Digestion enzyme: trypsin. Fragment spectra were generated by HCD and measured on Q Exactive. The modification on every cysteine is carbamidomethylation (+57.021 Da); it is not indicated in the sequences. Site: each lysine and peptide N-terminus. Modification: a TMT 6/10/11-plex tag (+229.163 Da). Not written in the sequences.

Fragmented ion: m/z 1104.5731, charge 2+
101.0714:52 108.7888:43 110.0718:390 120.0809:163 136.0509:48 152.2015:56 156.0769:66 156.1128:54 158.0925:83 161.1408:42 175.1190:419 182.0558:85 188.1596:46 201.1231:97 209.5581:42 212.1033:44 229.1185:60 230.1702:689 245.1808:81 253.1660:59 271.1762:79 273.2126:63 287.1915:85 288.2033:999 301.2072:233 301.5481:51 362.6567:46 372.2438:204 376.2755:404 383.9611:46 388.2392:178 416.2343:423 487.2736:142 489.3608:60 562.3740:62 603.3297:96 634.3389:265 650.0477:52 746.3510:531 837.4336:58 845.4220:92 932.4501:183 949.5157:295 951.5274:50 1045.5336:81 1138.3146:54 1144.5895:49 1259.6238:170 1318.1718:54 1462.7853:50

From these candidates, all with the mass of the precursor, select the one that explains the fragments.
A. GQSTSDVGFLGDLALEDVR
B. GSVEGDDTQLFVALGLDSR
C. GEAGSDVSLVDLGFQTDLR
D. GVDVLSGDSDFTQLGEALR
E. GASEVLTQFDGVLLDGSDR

GEAGSDVSLVDLGFQTDLR, listed as C. Matching b and y ions: 3 for A, 2 for B, 13 for C, 3 for D and 2 for E.

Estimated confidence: confident
Fragment assignments:
Imm-Q 101.0714
Imm-F 120.0809
y1-NH3 158.0925
y1 175.1190
internal SL 201.1231
internal DL 229.1185
intact tag 230.1702
y2-NH3 271.1762
b1 287.1915
y2 288.2033
a2 388.2392
b2 416.2343
b3 487.2736
b6 746.3510
b7 845.4220
b8 932.4501
y8 949.5157
b9 1045.5336
b10 1144.5895
b11 1259.6238
y13 1462.7853